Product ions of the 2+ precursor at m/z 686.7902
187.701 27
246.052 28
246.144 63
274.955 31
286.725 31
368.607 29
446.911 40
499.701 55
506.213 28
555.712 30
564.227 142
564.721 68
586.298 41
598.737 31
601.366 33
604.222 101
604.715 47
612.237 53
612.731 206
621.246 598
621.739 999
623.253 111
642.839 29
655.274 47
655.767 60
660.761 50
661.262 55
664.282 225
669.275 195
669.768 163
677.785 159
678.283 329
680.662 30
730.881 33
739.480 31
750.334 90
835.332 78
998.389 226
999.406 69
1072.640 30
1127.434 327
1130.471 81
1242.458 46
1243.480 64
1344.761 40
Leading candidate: NQGAHDPDYENI
How sure: near certain
Monoisotopic mass: 1371.5691 Da
Explained intensity: 49%
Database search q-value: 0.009
From protein: Mast cell-expressed membrane protein 1 (MCEMP1, Q8IX19)
Position in protein: 30-41
Measured neutral mass: 1371.566 Da
Ion assignments: y2 = 246.144, b9^2 = 499.701, b10-NH3^2 = 555.712, b10^2 = 564.227, b11-H2O^2 = 612.237, b11-NH3^2 = 612.731, b11^2 = 621.246, b6 = 623.253, p-H2O^2 = 677.785, p-NH3^2 = 678.283, y6 = 750.334, b8 = 835.332, b9 = 998.389, b10 = 1127.434, y10 = 1130.471

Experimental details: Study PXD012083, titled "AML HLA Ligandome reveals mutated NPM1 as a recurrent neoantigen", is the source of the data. Origin (species): Homo sapiens. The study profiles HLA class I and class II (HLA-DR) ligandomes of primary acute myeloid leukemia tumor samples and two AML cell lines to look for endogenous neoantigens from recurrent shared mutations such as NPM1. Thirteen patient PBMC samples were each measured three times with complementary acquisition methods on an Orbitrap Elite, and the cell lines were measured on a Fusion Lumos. Sample conditions: material: peripheral blood mononuclear cells; clinical group: acute myeloid leukemia; extract: HLA-bound peptides (immunoprecipitation). The samples were not digested with a protease. Fragment ions were generated by CID.